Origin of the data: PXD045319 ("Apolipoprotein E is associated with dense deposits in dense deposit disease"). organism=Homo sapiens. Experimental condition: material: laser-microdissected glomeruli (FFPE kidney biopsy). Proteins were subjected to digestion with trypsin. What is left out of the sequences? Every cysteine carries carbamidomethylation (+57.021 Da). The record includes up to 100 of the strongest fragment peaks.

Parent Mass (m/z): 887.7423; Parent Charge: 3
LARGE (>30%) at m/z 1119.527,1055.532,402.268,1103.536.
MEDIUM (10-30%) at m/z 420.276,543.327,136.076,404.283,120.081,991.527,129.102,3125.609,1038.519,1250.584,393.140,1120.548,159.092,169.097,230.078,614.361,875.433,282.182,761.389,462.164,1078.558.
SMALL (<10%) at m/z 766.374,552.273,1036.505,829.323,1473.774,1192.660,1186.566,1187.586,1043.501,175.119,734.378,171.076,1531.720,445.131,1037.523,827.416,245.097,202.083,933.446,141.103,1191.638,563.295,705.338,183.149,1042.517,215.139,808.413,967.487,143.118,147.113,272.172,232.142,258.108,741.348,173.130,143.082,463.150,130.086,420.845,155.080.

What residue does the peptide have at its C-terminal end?
Arginine, written R.

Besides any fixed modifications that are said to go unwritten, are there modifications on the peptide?
Yes, the following: oxidation on M13 and oxidation on M17.

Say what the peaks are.
  136.076 imm. Y
  159.092 imm. W
  175.119 y1
  202.083 a2
  230.078 b2
  232.142 y2
  282.182 int PAL
  393.140 b3
  462.164 b4-H2O
  463.150 b4-NH3
  543.327 y5
  552.273 y10^2
  614.361 y6
  734.378 y14-CH4SO^2
  761.389 y7
  766.374 y14^2
  829.323 b6
  875.433 y8
  1103.536 y10
  1250.584 y11
  1531.720 y14

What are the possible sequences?
NDYSYWLSTPALM(ox)PMNM(ox)APITGR
Match confidence: 0.95
Close rivals: none in contention

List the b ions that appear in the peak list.
b2, b3 and b6.

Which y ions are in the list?
y1, y2, y5, y6, y7, y8, y10, y11 and y14.